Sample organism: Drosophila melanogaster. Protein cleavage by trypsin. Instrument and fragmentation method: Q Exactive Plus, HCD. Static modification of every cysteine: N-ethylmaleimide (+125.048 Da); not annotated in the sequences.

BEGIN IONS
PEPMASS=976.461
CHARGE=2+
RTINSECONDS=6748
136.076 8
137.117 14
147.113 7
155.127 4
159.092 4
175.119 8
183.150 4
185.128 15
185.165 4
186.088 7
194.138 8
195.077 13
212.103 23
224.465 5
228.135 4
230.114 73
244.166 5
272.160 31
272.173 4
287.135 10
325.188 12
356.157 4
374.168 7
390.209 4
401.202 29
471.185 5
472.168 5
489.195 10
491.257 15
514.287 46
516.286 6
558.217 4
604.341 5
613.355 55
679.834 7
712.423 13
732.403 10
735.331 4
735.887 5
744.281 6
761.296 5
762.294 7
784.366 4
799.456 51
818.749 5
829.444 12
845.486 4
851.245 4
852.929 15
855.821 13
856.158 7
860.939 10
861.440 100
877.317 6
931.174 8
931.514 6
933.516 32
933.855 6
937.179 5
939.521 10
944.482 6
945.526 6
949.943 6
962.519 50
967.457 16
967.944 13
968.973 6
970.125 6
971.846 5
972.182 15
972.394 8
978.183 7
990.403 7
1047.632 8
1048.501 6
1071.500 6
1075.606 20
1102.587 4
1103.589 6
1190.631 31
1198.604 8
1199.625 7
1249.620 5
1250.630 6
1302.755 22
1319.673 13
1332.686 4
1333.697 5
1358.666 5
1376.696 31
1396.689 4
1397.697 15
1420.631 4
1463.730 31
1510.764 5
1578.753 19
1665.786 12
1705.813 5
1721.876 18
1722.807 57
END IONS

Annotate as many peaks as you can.
y1 185.128; y2 272.160; y3 401.202; y4 514.287; y5 613.355; y6 712.423; y7 799.456; y8 962.519; y9 1075.606; y10 1190.631; y11 1319.673; y12 1376.696; y13 1463.730; y14 1578.753; y15 1665.786; y16 1722.807; b2 230.114; b3 287.135; b4 374.168; b5 489.195; b8 762.294; b9 877.317; b10 990.403; b2-H2O 212.103; b4-H2O 356.157; b5-H2O 471.185; b5-NH3 472.168; b6-H2O 558.217; b8-H2O 744.281; b10-H2O 972.394; b14-H2O 1420.631; parent-H2O²⁺ 967.457; parent-NH3²⁺ 967.944; QG internal 186.088; Y immonium 136.076

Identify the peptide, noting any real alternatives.
TQGSDSGEDLYSVVLESR(+10)
Certainty: 99%

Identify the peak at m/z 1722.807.
At m/z 1722.807 the ion is y16, which denotes the last 16 residues (GSDSGEDLYSVVLESR), charge 1+.